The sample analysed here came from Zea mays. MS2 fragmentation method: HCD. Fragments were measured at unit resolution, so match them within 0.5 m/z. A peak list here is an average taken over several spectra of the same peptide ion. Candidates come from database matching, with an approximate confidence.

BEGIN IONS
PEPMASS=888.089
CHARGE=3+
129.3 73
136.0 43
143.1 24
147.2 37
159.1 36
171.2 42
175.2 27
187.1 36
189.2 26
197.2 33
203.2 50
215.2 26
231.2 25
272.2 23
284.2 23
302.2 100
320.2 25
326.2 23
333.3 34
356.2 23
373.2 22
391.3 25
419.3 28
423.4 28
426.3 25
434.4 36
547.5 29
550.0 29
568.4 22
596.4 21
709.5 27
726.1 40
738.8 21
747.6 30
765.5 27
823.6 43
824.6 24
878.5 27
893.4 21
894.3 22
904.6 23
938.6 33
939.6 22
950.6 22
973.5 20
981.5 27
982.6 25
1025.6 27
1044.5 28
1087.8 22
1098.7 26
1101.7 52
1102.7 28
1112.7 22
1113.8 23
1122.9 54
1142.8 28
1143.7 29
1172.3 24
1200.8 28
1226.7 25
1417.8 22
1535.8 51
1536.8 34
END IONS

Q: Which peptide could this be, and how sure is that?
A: STMVAAMANHLGYDVYDFELTSVK
Chance of being right: 0.99

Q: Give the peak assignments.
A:
302.2,b(3)-H2O
1122.9,y(20)++
1101.7,y(9)
1535.8,y(13)
136.0,Y immonium
823.6,y(7)
171.2,b(2)-H2O
147.2,y(1)
434.4,y(4)
333.3,y(3)
1536.8,y(13) iso1
938.6,y(8)
547.5,y(5)
1102.7,y(9) iso1
419.3,b(4)
1200.8,y(10)
189.2,b(2)
320.2,b(3)
391.3,a(4)
1172.3,y(21)++
824.6,y(7) iso1
1113.8,y(20)-H2O++
939.6,y(8) iso1
950.6,y(16)++
893.4,y(15)++
596.4,y(15)+++

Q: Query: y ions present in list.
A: y1, y3, y4, y5, y7, y8, y9, y10, y13, y15, y16, y20 and y21.